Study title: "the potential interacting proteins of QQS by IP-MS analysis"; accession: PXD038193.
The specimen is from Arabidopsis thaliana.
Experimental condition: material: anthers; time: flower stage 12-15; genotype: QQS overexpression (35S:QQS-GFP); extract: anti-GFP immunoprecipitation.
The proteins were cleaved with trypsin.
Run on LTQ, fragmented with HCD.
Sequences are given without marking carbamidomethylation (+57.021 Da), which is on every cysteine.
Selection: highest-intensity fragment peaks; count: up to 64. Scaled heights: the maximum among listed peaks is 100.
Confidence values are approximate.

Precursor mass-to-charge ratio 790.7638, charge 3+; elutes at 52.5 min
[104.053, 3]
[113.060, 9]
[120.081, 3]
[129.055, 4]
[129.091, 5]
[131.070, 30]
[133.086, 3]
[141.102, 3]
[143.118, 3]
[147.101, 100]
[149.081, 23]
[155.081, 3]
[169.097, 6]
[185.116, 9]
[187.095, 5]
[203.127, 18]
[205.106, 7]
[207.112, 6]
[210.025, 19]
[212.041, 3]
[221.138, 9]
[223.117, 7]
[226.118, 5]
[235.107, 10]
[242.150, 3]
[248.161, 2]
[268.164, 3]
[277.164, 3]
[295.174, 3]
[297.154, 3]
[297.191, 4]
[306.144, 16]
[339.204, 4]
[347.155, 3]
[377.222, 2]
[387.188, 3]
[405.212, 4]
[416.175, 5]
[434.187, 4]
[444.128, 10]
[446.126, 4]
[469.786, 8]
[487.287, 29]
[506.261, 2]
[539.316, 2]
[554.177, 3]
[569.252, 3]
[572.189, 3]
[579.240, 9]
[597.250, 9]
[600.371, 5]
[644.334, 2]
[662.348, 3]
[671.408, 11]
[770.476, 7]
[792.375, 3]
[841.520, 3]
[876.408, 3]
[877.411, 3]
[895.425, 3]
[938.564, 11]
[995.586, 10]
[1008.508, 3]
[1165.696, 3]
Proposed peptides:
  SFAVTGVEPSVMGIGPAVAIPAATK - 99%
PTMs: none
Chemical formula: C107H176N26O32S
Calculated monoisotopic mass: 2369.2665 Da
Precursor mass error: +1.3 ppm
Cleavages seen: 14 of 24
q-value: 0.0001
Observed mass: 2369.270 Da
What each peak is:
[104.053, 3] immonium M
[113.060, 9] ?
[120.081, 3] immonium F
[129.055, 4] ?
[129.091, 5] ?
[131.070, 30] ?
[133.086, 3] ?
[141.102, 3] ?
[143.118, 3] ?
[147.101, 100] ?
[149.081, 23] ?
[155.081, 3] ?
[169.097, 6] ?
[185.116, 9] ?
[187.095, 5] ?
[203.127, 18] ?
[205.106, 7] ?
[207.112, 6] a2
[210.025, 19] ?
[212.041, 3] ?
[221.138, 9] ?
[223.117, 7] ?
[226.118, 5] int(GPA)
[235.107, 10] b2
[242.150, 3] int(AVA)
[248.161, 2] y2
[268.164, 3] int(IGP)
[277.164, 3] ?
[295.174, 3] ?
[297.154, 3] ?
[297.191, 4] ?
[306.144, 16] b3
[339.204, 4] int(IGPA)
[347.155, 3] ?
[377.222, 2] ?
[387.188, 3] int(TGVE)
[405.212, 4] b4
[416.175, 5] ?
[434.187, 4] ?
[444.128, 10] ?
[446.126, 4] ?
[469.786, 8] y10++
[487.287, 29] y5
[506.261, 2] b5
[539.316, 2] ?
[554.177, 3] ?
[569.252, 3] ?
[572.189, 3] ?
[579.240, 9] ?
[597.250, 9] ?
[600.371, 5] y6
[644.334, 2] b7-H2O
[662.348, 3] b7
[671.408, 11] y7
[770.476, 7] y8
[792.375, 3] ?
[841.520, 3] y9
[876.408, 3] ?
[877.411, 3] ?
[895.425, 3] ?
[938.564, 11] y10
[995.586, 10] y11
[1008.508, 3] ?
[1165.696, 3] y13